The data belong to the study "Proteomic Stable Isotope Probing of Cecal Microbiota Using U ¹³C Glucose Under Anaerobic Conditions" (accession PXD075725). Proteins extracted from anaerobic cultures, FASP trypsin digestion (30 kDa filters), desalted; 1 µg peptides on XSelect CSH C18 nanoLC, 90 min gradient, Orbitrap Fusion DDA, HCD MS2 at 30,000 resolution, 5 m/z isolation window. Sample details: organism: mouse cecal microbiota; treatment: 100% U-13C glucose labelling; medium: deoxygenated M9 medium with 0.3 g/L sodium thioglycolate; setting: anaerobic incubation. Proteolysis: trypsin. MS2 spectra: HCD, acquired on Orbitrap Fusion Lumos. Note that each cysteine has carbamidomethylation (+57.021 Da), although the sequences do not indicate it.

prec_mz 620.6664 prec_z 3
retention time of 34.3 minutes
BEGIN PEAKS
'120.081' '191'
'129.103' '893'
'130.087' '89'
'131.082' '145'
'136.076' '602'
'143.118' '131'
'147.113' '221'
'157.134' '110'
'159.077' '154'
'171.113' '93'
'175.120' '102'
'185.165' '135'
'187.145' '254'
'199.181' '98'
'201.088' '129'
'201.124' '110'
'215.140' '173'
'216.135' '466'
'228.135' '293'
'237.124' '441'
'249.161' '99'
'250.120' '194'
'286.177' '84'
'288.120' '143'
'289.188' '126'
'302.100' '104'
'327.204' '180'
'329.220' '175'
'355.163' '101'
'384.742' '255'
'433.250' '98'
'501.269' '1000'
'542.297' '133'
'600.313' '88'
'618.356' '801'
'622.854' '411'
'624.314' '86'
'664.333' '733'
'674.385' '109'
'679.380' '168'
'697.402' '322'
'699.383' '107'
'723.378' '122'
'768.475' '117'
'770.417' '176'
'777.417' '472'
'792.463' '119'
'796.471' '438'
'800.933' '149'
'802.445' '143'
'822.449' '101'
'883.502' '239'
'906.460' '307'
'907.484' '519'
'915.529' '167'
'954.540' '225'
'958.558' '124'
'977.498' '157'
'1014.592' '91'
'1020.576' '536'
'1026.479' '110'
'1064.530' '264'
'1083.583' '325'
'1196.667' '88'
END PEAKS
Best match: LLREQGVSAELYPDAAK (prob. 99%)
Molecular formula: C82H134N22O27
Bonds covered: 9 of 16
Stretches of unproven order: L1-G6, P13-D14
Peak annotations:
129.103 y1-H2O+
130.087 y1-NH3+
131.082 internal SA-CO
136.076 immonium Y
147.113 y1+
159.077 internal SA
199.181 a2+
201.088 internal AE
201.124 y2-NH3+
288.120 internal SAE
289.188 y3+
355.163 internal PDAA
433.250 b8-H2O++
501.269 y5+
542.297 b10++
664.333 y6+
697.402 b6+
768.475 a7+
777.417 y7+
796.471 b7+
883.502 b8+
906.460 y8+
954.540 b9+
977.498 y9+
1064.530 y10+
1083.583 b10+
1196.667 b11+